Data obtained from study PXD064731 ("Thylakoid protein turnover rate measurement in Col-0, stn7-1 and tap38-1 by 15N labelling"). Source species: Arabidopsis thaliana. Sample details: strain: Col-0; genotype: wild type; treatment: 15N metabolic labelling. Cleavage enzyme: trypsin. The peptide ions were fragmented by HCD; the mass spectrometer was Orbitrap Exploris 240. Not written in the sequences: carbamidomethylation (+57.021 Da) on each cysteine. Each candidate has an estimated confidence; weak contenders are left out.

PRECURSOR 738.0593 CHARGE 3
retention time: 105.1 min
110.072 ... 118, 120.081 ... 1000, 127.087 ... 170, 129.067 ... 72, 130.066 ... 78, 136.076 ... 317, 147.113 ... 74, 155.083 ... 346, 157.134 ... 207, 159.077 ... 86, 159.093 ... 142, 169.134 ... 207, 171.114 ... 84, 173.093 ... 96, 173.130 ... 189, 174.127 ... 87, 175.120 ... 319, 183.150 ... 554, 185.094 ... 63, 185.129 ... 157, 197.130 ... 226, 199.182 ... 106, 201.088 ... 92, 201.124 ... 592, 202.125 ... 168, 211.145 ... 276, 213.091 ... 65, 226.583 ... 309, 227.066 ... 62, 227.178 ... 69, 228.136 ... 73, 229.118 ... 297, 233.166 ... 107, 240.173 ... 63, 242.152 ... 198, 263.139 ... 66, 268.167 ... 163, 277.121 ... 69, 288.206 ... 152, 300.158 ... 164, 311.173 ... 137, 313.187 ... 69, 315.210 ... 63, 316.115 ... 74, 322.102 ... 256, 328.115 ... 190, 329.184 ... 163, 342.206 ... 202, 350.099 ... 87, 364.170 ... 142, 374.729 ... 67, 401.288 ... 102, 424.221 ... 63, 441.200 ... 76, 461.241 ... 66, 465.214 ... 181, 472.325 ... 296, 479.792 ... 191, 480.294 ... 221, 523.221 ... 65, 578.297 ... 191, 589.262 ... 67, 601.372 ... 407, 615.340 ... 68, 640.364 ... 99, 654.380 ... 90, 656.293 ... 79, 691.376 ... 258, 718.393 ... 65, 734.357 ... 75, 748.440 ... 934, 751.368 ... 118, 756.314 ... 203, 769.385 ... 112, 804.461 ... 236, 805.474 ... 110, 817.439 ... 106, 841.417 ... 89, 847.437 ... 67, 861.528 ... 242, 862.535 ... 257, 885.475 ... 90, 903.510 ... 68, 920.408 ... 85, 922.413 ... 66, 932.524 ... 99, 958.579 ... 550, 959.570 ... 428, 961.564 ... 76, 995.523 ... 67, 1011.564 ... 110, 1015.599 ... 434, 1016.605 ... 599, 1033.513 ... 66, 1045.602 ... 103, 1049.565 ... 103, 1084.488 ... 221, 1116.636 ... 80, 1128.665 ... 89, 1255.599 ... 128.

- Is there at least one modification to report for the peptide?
  No.

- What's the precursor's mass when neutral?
  (m/z − 1.00728) × 3 = 2211.156 Da.

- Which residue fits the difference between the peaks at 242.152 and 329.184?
  The gap is 87.032, which matches serine (S), residue mass 87.032.

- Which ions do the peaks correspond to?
  175.120 -> y1, 288.206 -> y2, 401.288 -> y3, 472.325 -> y4, 601.372 -> y5, 748.440 -> y6, 374.729 -> y6++, 861.528 -> y7, 958.579 -> y8, 479.792 -> y8++, 1015.599 -> y9, 129.067 -> b2, 242.152 -> b3, 329.184 -> b4, 656.293 -> b7, 769.385 -> b8, 1084.488 -> b11, 311.173 -> b4-H2O, 751.368 -> b8-H2O, 268.167 -> int LGP, 316.115 -> int AED, 328.115 -> int PDD, 441.200 -> int PDDL, 461.241 -> int LFEA, 120.081 -> immonium F, 480.294 -> y8++ isotope, 862.535 -> y7 isotope

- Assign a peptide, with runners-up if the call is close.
  AGLSPDDLAEDLGPLFEAIIR (very strong)
Looks chimeric with: ALDLNLYVPVALQLLLTCGK, charge 3, m/z 738.76; its peaks: 147.113 -> y1, 185.129 -> b2, 300.158 -> b3, 364.170 -> y3, 465.214 -> y4, 578.297 -> y5, 932.524 -> y8